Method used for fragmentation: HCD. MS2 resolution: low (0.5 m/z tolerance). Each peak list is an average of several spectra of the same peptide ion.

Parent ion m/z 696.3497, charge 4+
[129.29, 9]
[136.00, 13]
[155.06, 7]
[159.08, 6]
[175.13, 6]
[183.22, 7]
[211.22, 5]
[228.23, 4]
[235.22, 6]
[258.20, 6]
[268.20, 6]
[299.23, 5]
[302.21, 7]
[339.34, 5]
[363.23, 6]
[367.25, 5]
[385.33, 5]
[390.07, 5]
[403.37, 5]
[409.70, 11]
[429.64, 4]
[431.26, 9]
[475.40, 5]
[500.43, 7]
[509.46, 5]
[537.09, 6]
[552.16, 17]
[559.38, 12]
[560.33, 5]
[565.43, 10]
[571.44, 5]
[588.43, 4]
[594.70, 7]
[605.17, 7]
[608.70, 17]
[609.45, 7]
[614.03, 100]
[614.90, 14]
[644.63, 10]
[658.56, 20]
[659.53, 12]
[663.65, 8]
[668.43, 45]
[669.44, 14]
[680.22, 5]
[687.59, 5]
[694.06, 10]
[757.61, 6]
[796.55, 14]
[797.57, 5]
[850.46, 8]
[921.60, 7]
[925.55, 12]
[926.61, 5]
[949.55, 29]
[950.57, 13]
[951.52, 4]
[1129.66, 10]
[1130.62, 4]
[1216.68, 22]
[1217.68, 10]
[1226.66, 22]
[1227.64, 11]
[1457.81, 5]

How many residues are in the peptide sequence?
26 amino acid residues.

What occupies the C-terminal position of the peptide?
Residue: arginine (R).

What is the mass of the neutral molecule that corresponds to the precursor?
Subtract 1.00728 from the m/z and multiply the result by 4: 2781.370 Da.

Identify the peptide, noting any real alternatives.
FDVMYHGVPLGVAAVPGFEQPAHSTR - 99%

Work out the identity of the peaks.
614.03 [y11 2+] | 668.43 [y6] | 949.55 [b8] | 1226.66 [y11] | 1216.68 [b11] | 658.56 [b12 2+] | 608.70 [b11 2+] | 796.55 [y7] | 669.44 [y6 iso1] | 136.00 [Y immonium] | 950.57 [b8 iso1] | 925.55 [y8] | 1227.64 [y11 iso1] | 1129.66 [y10] | 694.06 [b13 2+] | 565.43 [y10 2+] | 1217.68 [b11 iso1] | 663.65 [y12 2+] | 850.46 [b7] | 500.43 [y4] | 363.23 [y3] | 235.22 [a2] | 258.20 [y2-H2O] | 175.13 [y1] | 797.57 [y7 iso1] | 571.44 [y5] | 926.61 [y8 iso1] | 1457.81 [b14] | 1130.62 [y10 iso1]